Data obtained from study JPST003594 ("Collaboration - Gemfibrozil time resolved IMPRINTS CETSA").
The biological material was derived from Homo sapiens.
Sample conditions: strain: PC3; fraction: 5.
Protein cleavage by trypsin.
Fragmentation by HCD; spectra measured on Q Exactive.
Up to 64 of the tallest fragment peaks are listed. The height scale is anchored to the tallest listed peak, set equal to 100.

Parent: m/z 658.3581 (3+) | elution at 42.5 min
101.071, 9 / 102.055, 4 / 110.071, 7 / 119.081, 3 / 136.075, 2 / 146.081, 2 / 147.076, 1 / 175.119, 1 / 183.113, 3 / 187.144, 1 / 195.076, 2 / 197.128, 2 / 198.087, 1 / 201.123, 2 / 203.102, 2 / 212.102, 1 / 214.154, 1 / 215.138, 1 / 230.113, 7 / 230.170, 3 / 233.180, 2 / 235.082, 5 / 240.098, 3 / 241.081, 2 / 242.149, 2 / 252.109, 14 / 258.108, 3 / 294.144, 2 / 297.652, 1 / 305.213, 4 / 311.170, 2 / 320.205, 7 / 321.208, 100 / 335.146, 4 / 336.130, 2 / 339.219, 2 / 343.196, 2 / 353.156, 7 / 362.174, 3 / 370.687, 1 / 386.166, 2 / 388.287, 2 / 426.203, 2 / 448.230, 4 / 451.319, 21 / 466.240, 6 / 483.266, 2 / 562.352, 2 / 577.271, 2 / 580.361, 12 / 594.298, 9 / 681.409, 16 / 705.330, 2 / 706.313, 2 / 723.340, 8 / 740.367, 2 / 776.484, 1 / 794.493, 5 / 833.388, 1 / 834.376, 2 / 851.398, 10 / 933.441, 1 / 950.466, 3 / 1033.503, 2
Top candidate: NHTLQEQVTQLTEK(tmtpro)
How sure: secure
Elemental formula: C78[13C]7H142N22[15N]2O29
Calculated monoisotopic mass: 1972.0550 Da
Mass error: -1.3 ppm
Matched intensity: 59%
Order not fixed by the main ion series: N1-H2, T9-Q10
Fragment matches:
101.071, 9 immonium Q / 102.055, 4 immonium E / 110.071, 7 immonium H / 119.081, 3 none / 136.075, 2 none / 146.081, 2 none / 147.076, 1 none / 175.119, 1 none / 183.113, 3 int VT-18 / 187.144, 1 int TL-28 / 195.076, 2 none / 197.128, 2 int TL-18 / 198.087, 1 none / 201.123, 2 int VT / 203.102, 2 none / 212.102, 1 int TQ-18 / 214.154, 1 int LQ-28 / 215.138, 1 int TL / 230.113, 7 int TQ / 230.170, 3 none / 233.180, 2 none / 235.082, 5 b2-17 / 240.098, 3 int QE-18 / 241.081, 2 none / 242.149, 2 int LQ / 252.109, 14 b2 / 258.108, 3 int QE / 294.144, 2 none / 297.652, 1 b5(2+) / 305.213, 4 tag ion / 311.170, 2 none / 320.205, 7 none / 321.208, 100 none / 335.146, 4 b3-18 / 336.130, 2 b3-17 / 339.219, 2 none / 343.196, 2 int TLQ / 353.156, 7 b3 / 362.174, 3 b6(2+) / 370.687, 1 none / 386.166, 2 int QEQ / 388.287, 2 none / 426.203, 2 b7(2+) / 448.230, 4 b4-18 / 451.319, 21 y1 / 466.240, 6 b4 / 483.266, 2 none / 562.352, 2 y2-18 / 577.271, 2 b5-17 / 580.361, 12 y2 / 594.298, 9 b5 / 681.409, 16 y3 / 705.330, 2 b6-18 / 706.313, 2 b6-17 / 723.340, 8 b6 / 740.367, 2 none / 776.484, 1 y4-18 / 794.493, 5 y4 / 833.388, 1 b7-18 / 834.376, 2 b7-17 / 851.398, 10 b7 / 933.441, 1 b8-17 / 950.466, 3 b8 / 1033.503, 2 b9-18